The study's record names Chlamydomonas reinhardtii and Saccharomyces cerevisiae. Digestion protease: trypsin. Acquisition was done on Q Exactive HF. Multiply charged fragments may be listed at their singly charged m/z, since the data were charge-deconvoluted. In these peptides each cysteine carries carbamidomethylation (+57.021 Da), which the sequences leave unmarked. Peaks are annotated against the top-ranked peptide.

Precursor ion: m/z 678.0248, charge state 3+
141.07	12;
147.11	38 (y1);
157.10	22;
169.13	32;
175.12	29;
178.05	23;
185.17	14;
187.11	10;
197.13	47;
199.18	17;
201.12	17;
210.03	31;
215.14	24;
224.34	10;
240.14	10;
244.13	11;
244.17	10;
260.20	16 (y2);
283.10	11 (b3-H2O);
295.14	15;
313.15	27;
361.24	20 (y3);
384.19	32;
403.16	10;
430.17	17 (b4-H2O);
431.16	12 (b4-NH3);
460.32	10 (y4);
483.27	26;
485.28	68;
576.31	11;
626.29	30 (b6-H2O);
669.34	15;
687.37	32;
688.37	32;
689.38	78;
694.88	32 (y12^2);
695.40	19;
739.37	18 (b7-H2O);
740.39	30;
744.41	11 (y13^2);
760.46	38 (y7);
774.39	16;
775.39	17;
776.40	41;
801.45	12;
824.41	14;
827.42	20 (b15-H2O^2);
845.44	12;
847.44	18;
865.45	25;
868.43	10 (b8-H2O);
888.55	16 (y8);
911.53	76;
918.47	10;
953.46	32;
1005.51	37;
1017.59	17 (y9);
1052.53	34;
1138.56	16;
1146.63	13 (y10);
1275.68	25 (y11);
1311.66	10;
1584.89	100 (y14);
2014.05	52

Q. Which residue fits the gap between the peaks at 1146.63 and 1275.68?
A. Subtraction gives 129.05, which matches the residue mass of glutamate (E) (129.04).

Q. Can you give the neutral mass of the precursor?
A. 2031.053 Da. Working: subtract the proton mass 1.00728 from the m/z, then multiply by 3.

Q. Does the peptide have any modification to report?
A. No modifications to list.

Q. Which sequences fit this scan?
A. QGDFPVIEEEKTQAVTLK, 0.99

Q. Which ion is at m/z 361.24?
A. The ion observed at m/z 361.24 is y3. It represents the last 3 residues (TLK), charge 1+.

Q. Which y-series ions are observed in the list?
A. y1, y2, y3, y4, y7, y8, y9, y10, y11, y12, y13 and y14.

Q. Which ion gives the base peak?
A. That's y14 at m/z 1584.89, in other words the last 14 residues (PVIEEEKTQAVTLK), charge 1+.